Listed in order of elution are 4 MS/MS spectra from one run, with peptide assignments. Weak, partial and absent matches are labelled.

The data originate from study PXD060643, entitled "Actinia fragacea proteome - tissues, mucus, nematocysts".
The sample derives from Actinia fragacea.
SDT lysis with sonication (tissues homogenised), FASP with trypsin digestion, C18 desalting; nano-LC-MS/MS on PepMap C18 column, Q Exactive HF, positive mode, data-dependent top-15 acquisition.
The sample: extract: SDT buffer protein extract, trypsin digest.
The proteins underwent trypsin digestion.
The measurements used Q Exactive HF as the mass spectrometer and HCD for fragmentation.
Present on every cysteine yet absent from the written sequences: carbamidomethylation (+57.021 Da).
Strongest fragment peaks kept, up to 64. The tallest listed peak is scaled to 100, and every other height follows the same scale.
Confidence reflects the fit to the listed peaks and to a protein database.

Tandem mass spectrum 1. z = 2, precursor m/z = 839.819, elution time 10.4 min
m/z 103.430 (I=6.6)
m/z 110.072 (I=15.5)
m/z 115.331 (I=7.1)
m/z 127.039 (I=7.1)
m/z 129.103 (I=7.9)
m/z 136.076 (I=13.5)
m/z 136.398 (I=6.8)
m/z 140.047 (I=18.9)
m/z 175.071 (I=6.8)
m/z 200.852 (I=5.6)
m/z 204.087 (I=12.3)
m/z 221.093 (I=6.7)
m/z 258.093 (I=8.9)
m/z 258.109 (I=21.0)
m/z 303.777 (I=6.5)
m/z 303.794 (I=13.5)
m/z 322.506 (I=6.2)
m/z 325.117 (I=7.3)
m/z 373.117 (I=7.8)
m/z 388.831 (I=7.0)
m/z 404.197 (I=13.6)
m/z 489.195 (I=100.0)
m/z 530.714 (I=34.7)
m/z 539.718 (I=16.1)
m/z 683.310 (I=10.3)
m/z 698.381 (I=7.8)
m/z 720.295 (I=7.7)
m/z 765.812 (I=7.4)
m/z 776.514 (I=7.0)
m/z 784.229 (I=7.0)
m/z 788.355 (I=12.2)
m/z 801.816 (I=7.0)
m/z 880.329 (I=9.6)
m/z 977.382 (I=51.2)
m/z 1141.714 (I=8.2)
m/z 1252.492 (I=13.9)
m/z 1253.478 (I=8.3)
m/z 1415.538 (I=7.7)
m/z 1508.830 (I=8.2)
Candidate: no confident match

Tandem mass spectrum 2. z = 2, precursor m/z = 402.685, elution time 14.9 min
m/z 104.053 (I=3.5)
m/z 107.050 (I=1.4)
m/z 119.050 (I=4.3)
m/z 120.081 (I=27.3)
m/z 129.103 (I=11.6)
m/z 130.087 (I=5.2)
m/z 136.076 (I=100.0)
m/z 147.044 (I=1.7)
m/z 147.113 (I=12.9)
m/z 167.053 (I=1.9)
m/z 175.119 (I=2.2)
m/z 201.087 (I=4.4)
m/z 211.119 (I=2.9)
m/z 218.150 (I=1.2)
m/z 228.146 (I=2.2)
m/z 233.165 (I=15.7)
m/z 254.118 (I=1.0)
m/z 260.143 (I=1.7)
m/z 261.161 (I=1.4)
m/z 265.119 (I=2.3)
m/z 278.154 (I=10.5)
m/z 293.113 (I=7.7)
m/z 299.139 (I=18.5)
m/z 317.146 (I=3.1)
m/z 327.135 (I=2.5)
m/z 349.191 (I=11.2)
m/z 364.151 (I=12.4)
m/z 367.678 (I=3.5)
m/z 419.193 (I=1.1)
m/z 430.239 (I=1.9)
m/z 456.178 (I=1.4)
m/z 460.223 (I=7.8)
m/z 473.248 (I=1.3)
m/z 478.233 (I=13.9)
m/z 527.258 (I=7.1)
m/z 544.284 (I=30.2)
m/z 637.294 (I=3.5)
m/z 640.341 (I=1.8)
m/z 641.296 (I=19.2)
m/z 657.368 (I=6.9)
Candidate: not identified

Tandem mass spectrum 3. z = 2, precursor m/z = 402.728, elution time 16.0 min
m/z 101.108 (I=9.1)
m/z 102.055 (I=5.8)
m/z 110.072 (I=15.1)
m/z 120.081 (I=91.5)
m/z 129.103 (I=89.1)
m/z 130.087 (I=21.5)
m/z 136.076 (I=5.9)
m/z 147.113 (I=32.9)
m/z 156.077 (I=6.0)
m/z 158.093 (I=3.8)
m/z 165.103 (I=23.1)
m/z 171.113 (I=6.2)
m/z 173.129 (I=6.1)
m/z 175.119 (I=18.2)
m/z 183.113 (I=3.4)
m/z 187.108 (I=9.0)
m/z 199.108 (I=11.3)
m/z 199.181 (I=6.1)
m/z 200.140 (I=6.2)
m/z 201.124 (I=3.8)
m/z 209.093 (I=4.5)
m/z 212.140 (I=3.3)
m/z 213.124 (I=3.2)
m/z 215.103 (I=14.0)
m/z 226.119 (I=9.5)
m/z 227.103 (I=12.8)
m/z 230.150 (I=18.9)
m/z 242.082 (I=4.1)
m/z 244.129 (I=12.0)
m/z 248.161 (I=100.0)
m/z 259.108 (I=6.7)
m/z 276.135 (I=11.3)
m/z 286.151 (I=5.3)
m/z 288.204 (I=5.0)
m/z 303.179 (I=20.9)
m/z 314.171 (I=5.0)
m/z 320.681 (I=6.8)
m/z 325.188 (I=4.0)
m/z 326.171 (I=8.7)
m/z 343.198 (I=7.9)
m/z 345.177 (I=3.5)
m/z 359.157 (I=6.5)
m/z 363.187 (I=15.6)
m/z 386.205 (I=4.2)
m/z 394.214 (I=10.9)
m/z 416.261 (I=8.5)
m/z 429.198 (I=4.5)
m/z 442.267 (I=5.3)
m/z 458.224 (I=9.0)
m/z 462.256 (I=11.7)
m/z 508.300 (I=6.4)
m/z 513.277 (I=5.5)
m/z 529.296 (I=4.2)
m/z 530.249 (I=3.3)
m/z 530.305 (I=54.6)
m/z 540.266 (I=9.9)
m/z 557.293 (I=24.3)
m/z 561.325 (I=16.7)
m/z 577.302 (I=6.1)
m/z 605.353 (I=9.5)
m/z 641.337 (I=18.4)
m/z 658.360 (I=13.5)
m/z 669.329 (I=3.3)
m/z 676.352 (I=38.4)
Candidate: KDLAETK (prob. 0.45)
Peak assignments:
y1 147.11
y2 248.16
y5 561.33
y6 676.35
b2 244.13
b5 557.29
y1-H2O 129.10
y1-NH3 130.09
y2-H2O 230.15
b2-H2O 226.12
b2-NH3 227.10
b5-NH3 540.27
a1 101.11
a5 529.30
p-NH3 2+ 394.21
int. LAE 314.17
int. DLAE 429.20
Imm-E 102.06
Further peaks fit a co-eluting peptide: FQNIGAR [z=2] - y1 175.12, b2 276.14, y3 303.18, y4 416.26, y5 530.31, y6 658.36

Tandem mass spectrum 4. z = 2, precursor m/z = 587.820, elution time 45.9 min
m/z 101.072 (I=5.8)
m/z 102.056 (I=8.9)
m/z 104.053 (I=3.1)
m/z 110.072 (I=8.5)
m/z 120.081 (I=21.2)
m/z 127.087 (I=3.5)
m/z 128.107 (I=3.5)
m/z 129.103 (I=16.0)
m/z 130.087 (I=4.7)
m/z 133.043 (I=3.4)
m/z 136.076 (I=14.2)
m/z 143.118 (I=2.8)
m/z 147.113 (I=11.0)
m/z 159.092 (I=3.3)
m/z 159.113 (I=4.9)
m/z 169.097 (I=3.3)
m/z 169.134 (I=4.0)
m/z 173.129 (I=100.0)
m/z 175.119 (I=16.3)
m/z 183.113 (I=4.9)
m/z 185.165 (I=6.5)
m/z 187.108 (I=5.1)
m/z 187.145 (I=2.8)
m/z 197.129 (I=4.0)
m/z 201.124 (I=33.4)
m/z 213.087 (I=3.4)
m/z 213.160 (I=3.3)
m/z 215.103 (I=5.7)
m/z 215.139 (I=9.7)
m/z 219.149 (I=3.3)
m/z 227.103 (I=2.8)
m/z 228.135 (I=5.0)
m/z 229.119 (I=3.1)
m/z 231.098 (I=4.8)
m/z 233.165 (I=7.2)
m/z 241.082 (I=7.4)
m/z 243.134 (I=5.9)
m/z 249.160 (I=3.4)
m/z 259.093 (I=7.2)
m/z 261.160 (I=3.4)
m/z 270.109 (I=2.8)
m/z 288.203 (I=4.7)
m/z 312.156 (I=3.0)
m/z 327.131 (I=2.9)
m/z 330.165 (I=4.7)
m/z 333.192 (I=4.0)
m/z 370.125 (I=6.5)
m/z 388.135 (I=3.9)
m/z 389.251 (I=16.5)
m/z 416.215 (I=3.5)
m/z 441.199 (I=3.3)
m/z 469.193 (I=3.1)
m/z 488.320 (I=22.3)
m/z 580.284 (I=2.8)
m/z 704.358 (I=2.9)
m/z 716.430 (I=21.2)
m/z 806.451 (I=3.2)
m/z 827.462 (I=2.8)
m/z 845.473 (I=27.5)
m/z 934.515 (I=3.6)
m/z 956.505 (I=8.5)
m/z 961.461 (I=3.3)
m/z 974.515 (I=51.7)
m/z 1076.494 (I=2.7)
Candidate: SIEEEVVTLR (prob. 0.98)
Calculated monoisotopic mass: 1173.6241 Da
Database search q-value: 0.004
Peak assignments:
y1 175.12
y2 288.20
y3 389.25
y4 488.32
y6 716.43
y7 845.47
y8 974.52
b2 201.12
b3 330.17
y7-H2O 827.46
y8-H2O 956.51
b2-H2O 183.11
b3-H2O 312.16
b4-H2O 441.20
a2 173.13
int. TL-CO 187.15
int. TL-H2O 197.13
int. TL 215.14
int. EV 229.12
int. EE-CO 231.10
int. EE-H2O 241.08
int. IE 243.13
int. EE 259.09
int. EEE-H2O 370.13
int. EEE 388.14
Imm-E 102.06